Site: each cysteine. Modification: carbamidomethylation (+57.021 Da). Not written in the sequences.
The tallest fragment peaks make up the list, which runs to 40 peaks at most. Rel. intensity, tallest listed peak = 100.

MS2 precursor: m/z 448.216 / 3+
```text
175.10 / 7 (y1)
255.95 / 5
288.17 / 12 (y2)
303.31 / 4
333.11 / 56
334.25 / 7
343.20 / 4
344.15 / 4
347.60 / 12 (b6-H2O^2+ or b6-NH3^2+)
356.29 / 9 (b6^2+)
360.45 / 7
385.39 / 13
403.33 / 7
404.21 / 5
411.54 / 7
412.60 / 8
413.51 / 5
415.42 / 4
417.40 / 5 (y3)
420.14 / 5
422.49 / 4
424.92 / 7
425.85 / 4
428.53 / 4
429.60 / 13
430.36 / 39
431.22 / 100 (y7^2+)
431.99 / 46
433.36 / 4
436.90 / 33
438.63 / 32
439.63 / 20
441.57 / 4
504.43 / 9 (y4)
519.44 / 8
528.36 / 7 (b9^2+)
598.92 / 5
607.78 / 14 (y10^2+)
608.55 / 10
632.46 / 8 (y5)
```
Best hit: KSEHNDQSEIR (confident, 99%)
Theoretical neutral mass: 1341.6273 Da
Bond coverage: 7 of 10
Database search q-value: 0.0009
Measured neutral mass: 1341.626 Da
Stretches of unproven order: S2-H4, N5-D6

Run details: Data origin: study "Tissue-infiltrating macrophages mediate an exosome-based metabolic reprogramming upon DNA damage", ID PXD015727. Sample species: Mus musculus. The sample: run type: fraction series; material: bone marrow-derived macrophage conditioned medium; medium: serum-free medium; time: 24 hours culture; extract: SDS-PAGE gel slices, in-gel trypsin digest. The protease here was trypsin. The instrument was LTQ Orbitrap. The fragment scans are low resolution (about ±0.5 m/z).